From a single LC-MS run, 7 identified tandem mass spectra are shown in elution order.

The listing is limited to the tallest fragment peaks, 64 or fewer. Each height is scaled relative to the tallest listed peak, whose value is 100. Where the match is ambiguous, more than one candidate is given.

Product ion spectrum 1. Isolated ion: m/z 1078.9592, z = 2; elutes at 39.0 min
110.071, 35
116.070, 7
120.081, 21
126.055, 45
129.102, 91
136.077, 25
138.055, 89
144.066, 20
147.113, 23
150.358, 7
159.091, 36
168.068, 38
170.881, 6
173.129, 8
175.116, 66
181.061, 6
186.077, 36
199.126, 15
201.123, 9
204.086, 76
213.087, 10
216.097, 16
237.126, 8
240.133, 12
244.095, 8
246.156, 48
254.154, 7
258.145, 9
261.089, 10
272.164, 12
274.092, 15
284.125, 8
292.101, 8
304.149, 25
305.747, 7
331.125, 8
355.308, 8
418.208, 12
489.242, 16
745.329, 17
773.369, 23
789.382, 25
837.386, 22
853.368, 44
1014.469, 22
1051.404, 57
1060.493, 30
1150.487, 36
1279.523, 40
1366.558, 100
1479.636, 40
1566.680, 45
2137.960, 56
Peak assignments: immonium H at 110.071, immonium F at 120.081, y1 at 175.116, AGD internal at 244.095, y2 at 246.156, SDQ internal at 331.125, y4 at 418.208, y5 at 489.242, y7 at 773.369, y9 at 1051.404, y10 at 1150.487, y11 at 1279.523, y12 at 1366.558, y13 at 1479.636, y14 at 1566.680
Interpretation: SATSDQSLSEVEC(mmts)FHAGDAR at M+1 (confidence 98%)
Theoretical neutral mass: 2154.8946 Da

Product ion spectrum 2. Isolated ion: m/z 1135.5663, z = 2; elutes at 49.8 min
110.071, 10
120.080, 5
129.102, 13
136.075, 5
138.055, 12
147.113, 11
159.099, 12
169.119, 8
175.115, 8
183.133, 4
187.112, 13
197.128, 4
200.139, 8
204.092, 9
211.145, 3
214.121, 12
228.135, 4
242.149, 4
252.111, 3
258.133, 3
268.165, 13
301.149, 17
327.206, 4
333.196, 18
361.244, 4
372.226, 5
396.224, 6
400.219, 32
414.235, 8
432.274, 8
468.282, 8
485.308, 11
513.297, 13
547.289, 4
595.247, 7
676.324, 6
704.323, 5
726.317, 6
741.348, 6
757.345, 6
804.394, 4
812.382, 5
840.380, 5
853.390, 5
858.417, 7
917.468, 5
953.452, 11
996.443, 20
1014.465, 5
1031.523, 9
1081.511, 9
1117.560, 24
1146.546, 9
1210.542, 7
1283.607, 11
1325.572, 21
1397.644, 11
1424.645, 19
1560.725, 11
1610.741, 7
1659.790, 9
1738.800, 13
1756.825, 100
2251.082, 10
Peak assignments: immonium H at 110.071, y1-H2O at 129.102, immonium Y at 136.075, y1 at 147.113, PV internal at 197.128, NI-CO internal at 200.139, IP internal at 211.145, VN internal at 214.121, NI internal at 228.135, LQ internal at 242.149, NH internal at 252.111, b3-H2O at 268.165, SVN internal at 301.149, VNI internal at 327.206, y2 at 333.196, a4 at 372.226, b4 at 400.219, SVNI internal at 414.235, a5 at 485.308, b5 at 513.297, y4 at 547.289, y5 at 676.324, y6 at 804.394, y7 at 917.468, y8 at 1031.523, y9 at 1146.546, y10 at 1283.607, y11 at 1397.644, y12 at 1560.725, y13 at 1659.790, y14-H2O at 1738.800, y14 at 1756.825
Interpretation: VSVNIPVYNHDNLQEDVWK at M+1 (confidence 99%)
Theoretical neutral mass: 2268.1175 Da

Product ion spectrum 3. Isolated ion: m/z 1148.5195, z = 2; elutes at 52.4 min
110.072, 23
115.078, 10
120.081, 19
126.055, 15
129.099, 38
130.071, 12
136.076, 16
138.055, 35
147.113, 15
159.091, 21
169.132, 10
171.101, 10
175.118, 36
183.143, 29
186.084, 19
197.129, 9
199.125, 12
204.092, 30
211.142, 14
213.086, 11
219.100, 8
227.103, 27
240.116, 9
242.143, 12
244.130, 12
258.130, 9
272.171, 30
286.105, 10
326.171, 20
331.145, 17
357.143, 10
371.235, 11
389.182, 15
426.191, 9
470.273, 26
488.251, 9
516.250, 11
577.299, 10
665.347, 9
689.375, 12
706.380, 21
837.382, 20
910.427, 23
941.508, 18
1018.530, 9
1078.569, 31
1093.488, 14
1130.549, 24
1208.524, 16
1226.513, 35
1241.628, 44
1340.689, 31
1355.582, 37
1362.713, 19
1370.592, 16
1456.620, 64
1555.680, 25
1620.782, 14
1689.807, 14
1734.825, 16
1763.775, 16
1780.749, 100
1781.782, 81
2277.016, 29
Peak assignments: immonium Y at 136.076, y1 at 175.118, y2 at 272.171, b3-H2O at 286.105, PEV internal at 326.171, y3 at 371.235, y5 at 665.347, y7 at 910.427, y10-H2O at 1208.524, y10 at 1226.513, y11 at 1355.582, y12 at 1456.620, y13 at 1555.680, y15-H2O at 1763.775, y15 at 1781.782
Interpretation: DSTPLPEVTESNDNMYMVPR at M+1 (confidence 99%)
Theoretical neutral mass: 2294.0195 Da

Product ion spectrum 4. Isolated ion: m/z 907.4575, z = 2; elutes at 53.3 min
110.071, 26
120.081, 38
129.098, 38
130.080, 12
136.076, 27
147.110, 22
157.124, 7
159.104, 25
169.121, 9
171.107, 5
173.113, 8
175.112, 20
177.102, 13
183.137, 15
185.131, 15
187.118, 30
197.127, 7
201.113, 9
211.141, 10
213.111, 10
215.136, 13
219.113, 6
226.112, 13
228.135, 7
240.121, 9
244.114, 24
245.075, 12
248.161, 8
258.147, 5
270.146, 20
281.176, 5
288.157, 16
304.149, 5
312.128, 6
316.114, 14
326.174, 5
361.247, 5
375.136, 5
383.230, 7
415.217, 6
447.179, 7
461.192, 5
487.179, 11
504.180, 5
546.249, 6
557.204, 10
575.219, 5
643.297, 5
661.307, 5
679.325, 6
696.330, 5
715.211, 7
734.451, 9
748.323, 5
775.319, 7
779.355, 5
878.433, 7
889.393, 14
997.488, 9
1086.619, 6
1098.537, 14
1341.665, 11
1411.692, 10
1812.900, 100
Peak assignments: immonium Y at 136.076, y2 at 248.161, b3-H2O at 270.146, b3 at 288.157, y3 at 361.247, b4-H2O at 383.230, y6 at 734.451, y8 at 997.488, y9 at 1098.537
Interpretation: SVTIANQTNC(mmts)PLYITK at M+2 (confidence 90%)
Theoretical neutral mass: 1810.8957 Da

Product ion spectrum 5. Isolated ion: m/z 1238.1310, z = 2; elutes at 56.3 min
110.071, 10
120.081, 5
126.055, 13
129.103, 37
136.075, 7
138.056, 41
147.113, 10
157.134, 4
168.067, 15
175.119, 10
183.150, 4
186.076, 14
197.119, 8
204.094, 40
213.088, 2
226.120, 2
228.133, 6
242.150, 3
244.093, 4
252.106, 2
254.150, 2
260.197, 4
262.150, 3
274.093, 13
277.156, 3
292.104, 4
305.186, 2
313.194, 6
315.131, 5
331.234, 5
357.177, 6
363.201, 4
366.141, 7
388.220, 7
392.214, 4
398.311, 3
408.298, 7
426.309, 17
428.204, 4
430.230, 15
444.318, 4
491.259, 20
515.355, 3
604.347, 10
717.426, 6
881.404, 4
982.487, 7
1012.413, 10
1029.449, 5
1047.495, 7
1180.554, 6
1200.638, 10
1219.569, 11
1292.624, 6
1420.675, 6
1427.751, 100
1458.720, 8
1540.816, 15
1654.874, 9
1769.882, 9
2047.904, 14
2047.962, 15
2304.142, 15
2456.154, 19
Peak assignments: immonium F at 120.081, y1-H2O at 129.103, immonium Y at 136.075, y1 at 147.113, a2 at 157.134, y3 at 305.186, y4 at 392.214, a4 at 398.311, b4-H2O at 408.298, b4 at 426.309, y9 at 982.487, y11 at 1292.624, y12 at 1420.675, y19 at 2047.962
Interpretation: ALKLPSTGEGVQFYTFDNISSAK at M+2 (confidence 85%); or something unlisted (confidence 15%)
Theoretical neutral mass: 2472.2537 Da

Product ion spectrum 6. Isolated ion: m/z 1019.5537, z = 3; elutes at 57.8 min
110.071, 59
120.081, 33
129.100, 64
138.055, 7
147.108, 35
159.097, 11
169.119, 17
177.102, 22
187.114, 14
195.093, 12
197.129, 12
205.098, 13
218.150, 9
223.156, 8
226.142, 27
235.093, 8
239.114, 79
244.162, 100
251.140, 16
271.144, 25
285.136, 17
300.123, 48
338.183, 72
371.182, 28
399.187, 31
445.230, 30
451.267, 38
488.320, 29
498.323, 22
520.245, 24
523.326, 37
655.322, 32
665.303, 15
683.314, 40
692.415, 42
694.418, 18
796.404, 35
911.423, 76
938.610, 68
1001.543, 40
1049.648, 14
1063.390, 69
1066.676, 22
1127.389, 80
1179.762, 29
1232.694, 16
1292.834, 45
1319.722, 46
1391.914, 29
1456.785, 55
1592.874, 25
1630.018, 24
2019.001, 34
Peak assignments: immonium H at 110.071, immonium F at 120.081, y2 at 218.150, y9 at 938.610, y10-NH3 at 1049.648, y10 at 1066.676, y11 at 1179.762, y12 at 1292.834, y13 at 1391.914, y15 at 1630.018
Interpretation: TAM(ox)GHFIYQFSKTHVLLQPQVILGIAK (confidence 85%); or something unlisted (confidence 15%)
Theoretical neutral mass: 3055.6681 Da

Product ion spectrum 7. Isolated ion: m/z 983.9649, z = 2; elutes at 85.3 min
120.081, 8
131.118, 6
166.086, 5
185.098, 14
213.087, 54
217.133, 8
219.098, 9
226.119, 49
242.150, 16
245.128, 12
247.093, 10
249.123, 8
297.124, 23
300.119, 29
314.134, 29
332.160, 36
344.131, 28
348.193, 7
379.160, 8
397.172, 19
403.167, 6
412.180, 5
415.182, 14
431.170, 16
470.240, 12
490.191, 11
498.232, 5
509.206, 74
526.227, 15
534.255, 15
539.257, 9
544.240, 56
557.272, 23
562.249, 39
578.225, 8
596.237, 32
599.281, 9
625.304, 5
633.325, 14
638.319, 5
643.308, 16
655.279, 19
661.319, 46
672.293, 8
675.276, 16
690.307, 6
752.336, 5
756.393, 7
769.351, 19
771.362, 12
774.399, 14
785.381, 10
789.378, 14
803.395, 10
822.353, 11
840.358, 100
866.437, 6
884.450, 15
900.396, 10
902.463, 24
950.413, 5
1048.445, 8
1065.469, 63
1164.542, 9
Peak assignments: immonium F at 120.081, y1 at 166.086, b2 at 242.150, y2 at 297.124, SPD internal at 300.119, PDT internal at 314.134, PFS internal at 332.160, TFV internal at 348.193, PDTT internal at 415.182, PQPF internal at 470.240, y4 at 509.206, PFSPD internal at 544.240, PQPFS internal at 557.272, PDTTF internal at 562.249, y5-H2O at 578.225, y5 at 596.237, b6-H2O at 638.319, PDTTFV internal at 661.319, PFSPDM internal at 675.276, b7-H2O at 785.381, b7 at 803.395, y7-H2O at 822.353, y7 at 840.358, b8-H2O at 884.450, b8 at 902.463, y8-H2O at 950.413, y9-NH3 at 1048.445, y9 at 1065.469, y10 at 1164.542
Interpretation: IQPDTTFVPQPFSPDMF (confidence 99%)
Theoretical neutral mass: 1965.9183 Da

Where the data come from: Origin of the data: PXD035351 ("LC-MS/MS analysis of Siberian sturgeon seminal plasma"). Sampled organism(s): Acipenser baerii. Seminal plasma by double centrifugation, 3 kDa concentration; TCEP reduction, MMTS alkylation, trypsin digestion, HLB desalting; Evosep One with C18 column, Orbitrap Exploris 480 DDA HCD, four MS1 ranges (350-600, 600-800, 800-1400, 350-1400 m/z). Sample details: material: seminal plasma; treatment: LH-RH injection. Proteins were digested with trypsin. These spectra were measured on Orbitrap Exploris 480.